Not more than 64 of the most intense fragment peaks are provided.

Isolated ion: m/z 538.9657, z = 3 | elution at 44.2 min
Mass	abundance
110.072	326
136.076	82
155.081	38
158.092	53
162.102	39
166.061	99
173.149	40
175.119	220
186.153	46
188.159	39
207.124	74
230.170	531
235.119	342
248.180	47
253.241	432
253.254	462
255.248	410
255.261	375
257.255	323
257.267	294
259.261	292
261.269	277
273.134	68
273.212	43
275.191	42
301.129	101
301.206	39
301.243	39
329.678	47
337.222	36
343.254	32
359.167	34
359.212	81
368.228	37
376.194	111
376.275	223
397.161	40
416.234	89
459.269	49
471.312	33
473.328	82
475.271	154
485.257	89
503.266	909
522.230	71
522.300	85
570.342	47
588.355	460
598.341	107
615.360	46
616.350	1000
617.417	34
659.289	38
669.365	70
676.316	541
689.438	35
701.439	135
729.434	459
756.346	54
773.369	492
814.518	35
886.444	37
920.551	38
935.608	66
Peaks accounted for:
616.350 b4
503.266 b3
676.316 y5
230.170 tag ion
773.369 y6
588.355 a4
729.434 b5
235.119 internal PH
110.072 immonium H
175.119 y1
475.271 a3
701.439 a5
376.194 y3
598.341 b4-H2O
301.129 internal HY
485.257 b3-H2O
416.234 b2
136.076 immonium Y
359.212 b1
207.124 internal PH-CO
522.230 y4-NH3
273.134 internal HY-CO
756.346 y6-NH3
158.092 y1-NH3
659.289 y5-NH3
886.444 y7
359.167 y3-NH3
Sequence: [TMT6plex]-EGSLLLPHYNSR
Match confidence: uncertain, 50%
Runners-up: [TMT6plex]-EGSILLPHYNSR (uncertain, 50%)
The sequence fits with Ile and with Leu.

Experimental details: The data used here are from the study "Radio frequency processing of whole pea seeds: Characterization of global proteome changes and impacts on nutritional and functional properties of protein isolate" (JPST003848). The sample originates from Lathyrus oleraceus subsp. oleraceus. Sample details: material: seed protein isolate. The enzyme used for digestion was trypsin. Data acquired on Q Exactive.